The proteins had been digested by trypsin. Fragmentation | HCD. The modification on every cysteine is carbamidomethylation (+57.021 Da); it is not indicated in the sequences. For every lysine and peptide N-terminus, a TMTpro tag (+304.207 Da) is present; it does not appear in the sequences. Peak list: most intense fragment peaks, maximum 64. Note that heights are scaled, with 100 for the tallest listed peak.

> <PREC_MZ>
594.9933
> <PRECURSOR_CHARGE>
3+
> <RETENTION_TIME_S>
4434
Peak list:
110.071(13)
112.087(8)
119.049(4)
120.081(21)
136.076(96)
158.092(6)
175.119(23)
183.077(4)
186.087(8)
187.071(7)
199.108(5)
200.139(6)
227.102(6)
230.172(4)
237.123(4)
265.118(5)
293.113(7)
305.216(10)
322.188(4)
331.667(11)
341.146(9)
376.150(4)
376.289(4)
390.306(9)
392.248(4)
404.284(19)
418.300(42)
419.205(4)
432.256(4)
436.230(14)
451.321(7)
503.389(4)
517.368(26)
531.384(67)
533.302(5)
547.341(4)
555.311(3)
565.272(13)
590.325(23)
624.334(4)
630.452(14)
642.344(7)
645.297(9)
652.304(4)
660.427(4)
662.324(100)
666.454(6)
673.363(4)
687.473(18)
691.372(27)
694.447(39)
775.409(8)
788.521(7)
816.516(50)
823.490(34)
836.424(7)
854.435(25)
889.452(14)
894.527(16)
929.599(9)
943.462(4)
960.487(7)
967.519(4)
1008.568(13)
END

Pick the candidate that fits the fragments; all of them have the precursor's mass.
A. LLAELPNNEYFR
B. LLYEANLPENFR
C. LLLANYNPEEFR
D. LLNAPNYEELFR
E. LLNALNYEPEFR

Answer: B

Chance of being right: 0.99
Explained peaks:
- 175.119: y1
- 322.188: y2
- 436.230: y3
- 565.272: y4
- 662.324: y5
- 331.667: y5^2
- 775.409: y6
- 889.452: y7
- 960.487: y8
- 418.300: b1
- 531.384: b2
- 694.447: b3
- 823.490: b4
- 894.527: b5
- 1008.568: b6
- 158.092: y1-NH3
- 419.205: y3-NH3
- 645.297: y5-NH3
- 943.462: y8-NH3
- 390.306: a1
- 503.389: a2
- 666.454: a3
- 186.087: int(AN)
- 199.108: int(PE-CO)
- 227.102: int(PE)
- 265.118: int(YE-CO)
- 293.113: int(YE)
- 341.146: int(PEN)
- 112.087: Imm-R-NH3
- 120.081: Imm-F
- 136.076: Imm-Y
- 305.216: whole tag